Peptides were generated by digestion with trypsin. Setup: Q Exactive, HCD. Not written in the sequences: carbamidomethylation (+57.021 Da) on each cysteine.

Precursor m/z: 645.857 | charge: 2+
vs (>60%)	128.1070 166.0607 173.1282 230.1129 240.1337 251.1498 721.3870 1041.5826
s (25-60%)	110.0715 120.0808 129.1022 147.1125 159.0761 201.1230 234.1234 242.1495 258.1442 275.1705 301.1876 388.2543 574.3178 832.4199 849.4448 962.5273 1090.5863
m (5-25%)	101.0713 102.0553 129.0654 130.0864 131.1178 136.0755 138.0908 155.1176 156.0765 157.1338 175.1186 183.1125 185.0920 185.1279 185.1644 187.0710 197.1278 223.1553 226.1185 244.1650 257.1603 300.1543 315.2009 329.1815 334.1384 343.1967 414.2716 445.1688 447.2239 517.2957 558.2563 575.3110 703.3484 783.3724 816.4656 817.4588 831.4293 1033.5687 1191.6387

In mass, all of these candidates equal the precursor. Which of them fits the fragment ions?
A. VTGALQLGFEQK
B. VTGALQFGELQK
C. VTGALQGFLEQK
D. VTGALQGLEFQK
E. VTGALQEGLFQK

The answer is B.

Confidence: very high, 99%
Matched peaks: [(101.0713, "immonium Q"), (102.0553, "immonium E"), (120.0808, "immonium F"), (129.0654, "internal GA"), (129.1022, "y1-H2O"), (130.0864, "y1-NH3"), (147.1125, "y1"), (157.1338, "internal AL-CO"), (159.0761, "internal TG"), (173.1282, "a2"), (183.1125, "b2-H2O"), (185.1279, "internal AL"), (187.0710, "internal GE"), (201.1230, "b2"), (230.1129, "internal TGA"), (240.1337, "b3-H2O"), (242.1495, "internal LQ"), (257.1603, "y2-H2O"), (258.1442, "b3"), (275.1705, "y2"), (300.1543, "internal GEL"), (301.1876, "a4"), (329.1815, "b4"), (334.1384, "internal FGE"), (343.1967, "internal TGAL"), (388.2543, "y3"), (447.2239, "internal FGEL"), (517.2957, "y4"), (574.3178, "y5"), (721.3870, "y6"), (831.4293, "y7-H2O"), (832.4199, "y7-NH3"), (849.4448, "y7"), (962.5273, "y8"), (1033.5687, "y9"), (1090.5863, "y10"), (1191.6387, "y11")]